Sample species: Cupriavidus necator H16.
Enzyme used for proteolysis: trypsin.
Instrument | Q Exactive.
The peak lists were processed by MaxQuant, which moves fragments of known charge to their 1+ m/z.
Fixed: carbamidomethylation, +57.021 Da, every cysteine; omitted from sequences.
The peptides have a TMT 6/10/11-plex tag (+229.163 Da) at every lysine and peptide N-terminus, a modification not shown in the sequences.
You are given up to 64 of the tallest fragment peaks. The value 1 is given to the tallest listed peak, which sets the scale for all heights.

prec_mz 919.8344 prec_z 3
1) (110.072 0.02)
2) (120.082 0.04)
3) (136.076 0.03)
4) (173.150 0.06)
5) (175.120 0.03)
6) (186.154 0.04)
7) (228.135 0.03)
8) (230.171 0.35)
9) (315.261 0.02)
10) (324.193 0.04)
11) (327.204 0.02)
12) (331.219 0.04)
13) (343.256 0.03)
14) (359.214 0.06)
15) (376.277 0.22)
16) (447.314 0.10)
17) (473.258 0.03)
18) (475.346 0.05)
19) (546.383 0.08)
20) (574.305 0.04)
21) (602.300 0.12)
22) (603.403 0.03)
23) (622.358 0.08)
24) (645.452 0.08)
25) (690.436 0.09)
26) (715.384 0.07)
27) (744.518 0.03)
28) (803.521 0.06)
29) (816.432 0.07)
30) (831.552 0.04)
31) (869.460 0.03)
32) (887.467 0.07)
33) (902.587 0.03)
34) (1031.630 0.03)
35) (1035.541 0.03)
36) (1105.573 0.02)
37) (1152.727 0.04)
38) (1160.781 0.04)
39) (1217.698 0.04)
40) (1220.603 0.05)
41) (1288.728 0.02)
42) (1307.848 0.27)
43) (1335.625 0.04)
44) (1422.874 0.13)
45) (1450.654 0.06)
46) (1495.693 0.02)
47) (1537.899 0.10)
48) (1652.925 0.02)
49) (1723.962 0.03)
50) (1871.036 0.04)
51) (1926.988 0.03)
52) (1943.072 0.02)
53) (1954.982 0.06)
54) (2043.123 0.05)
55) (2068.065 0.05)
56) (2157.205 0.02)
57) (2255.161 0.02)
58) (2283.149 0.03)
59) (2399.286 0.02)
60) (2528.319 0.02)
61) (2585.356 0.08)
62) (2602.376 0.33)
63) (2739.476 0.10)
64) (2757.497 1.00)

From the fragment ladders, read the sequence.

The neutral mass of the precursor (m/z 919.8344, 3+) is 2756.481 Da.

The y-ion series, read from the C-terminus, with a start of 19.018 (water plus a proton):
y1 376.277: +357.259 = K(+229.16)
y2 475.346: +99.069 = V
y3 603.403: +128.057 = Q
y4 690.436: +87.033 = S
y5 803.521: +113.085 = L/I
y6 1160.781: +357.260 = K(+229.16)
y7 1307.848: +147.067 = F
y8 1422.874: +115.026 = D
y9 1537.899: +115.025 = D
y10 1652.925: +115.026 = D
y11 1723.962: +71.037 = A
y12 1871.036: +147.074 = F
y14 2043.123: +172.087 = a gap that may be A + T (this step gives no order)
y? 2399.286: +356.163 = an unassigned stretch
Taking the last y ion from MH+ leaves 358.20 = E with the terminal +229.16

b ladder (N-terminus first), start = proton (1.007):
b1 359.214: +358.207 = E with the terminal +229.16
b2 473.258: +114.044 = N
b3 602.300: +129.042 = E
b4 715.384: +113.084 = L/I
b5 816.432: +101.048 = T
b6 887.467: +71.035 = A
b8 1105.573: +218.106 = a gap that may be A + F (this step gives no order)
b9 1220.603: +115.030 = D
b10 1335.625: +115.022 = D
b11 1450.654: +115.029 = D
b13 1954.982: +504.328 = a gap that may be F + K(+229.16) (this step gives no order)
b14 2068.065: +113.083 = L/I
b16 2283.149: +215.084 = a gap that may be N + T, or Q + S (this step gives no order)
How far from the last b ion to MH+ minus water? 456.33 = a gap that may be K(+229.16) + V (this step gives no order)

ENELTAFADDDFKLSQVK is the matched peptide, and its calculated mass is 2756.484 Da. The steps do not tell L from I, so the letters chosen there are not shown by the ladders.

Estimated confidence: very strong
Identified fragments:
- immonium F, 120.082
- internal QV, 228.135
- whole tag, 230.171
- a1, 331.219
- b1, 359.214
- y1, 376.277
- b2, 473.258
- y2, 475.346
- a3, 574.305
- b3, 602.300
- y3, 603.403
- y4, 690.436
- b4, 715.384
- y5, 803.521
- b5, 816.432
- b6-H2O, 869.460
- b6, 887.467
- b8, 1105.573
- y6, 1160.781
- b9, 1220.603
- y7, 1307.848
- b10, 1335.625
- y8, 1422.874
- b11, 1450.654
- y9, 1537.899
- y10, 1652.925
- y11, 1723.962
- y12, 1871.036
- a13, 1926.988
- b13, 1954.982
- y14, 2043.123
- b14, 2068.065
- a16, 2255.161
- b16, 2283.149
- y17, 2399.286
- precursor, 2757.497